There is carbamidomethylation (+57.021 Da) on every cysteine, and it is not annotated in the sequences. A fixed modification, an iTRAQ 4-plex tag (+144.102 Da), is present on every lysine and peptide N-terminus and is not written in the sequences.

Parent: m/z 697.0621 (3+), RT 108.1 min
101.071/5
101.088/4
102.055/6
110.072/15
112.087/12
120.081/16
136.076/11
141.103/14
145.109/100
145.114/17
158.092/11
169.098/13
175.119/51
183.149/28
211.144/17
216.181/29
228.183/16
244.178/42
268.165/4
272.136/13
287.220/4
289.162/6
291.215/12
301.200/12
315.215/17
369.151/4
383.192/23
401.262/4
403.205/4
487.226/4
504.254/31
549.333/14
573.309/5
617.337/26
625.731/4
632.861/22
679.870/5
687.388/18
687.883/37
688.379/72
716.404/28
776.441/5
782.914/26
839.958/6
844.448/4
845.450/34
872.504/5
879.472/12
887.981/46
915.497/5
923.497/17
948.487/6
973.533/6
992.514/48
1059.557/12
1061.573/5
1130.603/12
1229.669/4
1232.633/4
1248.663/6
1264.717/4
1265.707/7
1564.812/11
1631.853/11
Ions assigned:
m/z 175.119: y(1)
m/z 289.162: y(2)
m/z 403.205: y(3)
m/z 504.254: y(4)
m/z 617.337: y(5)
m/z 716.404: y(6)
m/z 845.450: y(7)
m/z 992.514: y(8)
m/z 1264.717: y(9)
m/z 632.861: y(9)++
m/z 1564.812: y(12)
m/z 782.914: y(12)++
m/z 887.981: y(14)++
m/z 923.497: y(15)++
m/z 244.178: b(1)
m/z 315.215: b(2)
m/z 549.333: b(8)++
m/z 687.388: b(10)++
m/z 158.092: y(1)-NH3
m/z 272.136: y(2)-NH3
m/z 487.226: y(4)-NH3
m/z 687.883: y(10)-H2O++
m/z 688.379: y(10)-NH3++
m/z 879.472: y(14)-NH3++
m/z 216.181: a(1)
m/z 287.220: a(2)
m/z 141.103: internal AP-CO
m/z 169.098: internal AP
m/z 183.149: internal PI-CO
m/z 211.144: internal PI
m/z 268.165: internal PIG
m/z 383.192: internal PIGD
m/z 401.262: internal QK
m/z 573.309: internal GDQK
m/z 101.071: imm(Q)
m/z 102.055: imm(E)
m/z 112.087: imm(R-NH3)
m/z 120.081: imm(F)
m/z 145.109: whole tag
Plausible peptides:
#1 VAPIGDQKFEVITNNR (99%)
PTMs: only the fixed ones; Precursor mass error: +3.5 ppm; Explained intensity: 81%; Cleavages seen: 12 of 15; Organism: Mus musculus; Precursor neutral mass: 2088.164 Da

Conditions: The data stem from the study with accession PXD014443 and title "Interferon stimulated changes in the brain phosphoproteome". The sample comes from Mus musculus. Urea/thiourea lysis, reduction/alkylation, trypsin digestion, 4-plex iTRAQ labelling, phosphopeptide enrichment into single, multi and non-phosphorylated pools, offline HILIC fractionation (10 fractions), DDA on Q Exactive Plus. Recorded for this sample: material: primary astrocytes; extract: singly phosphorylated peptides; fraction: 2. Enzyme: trypsin.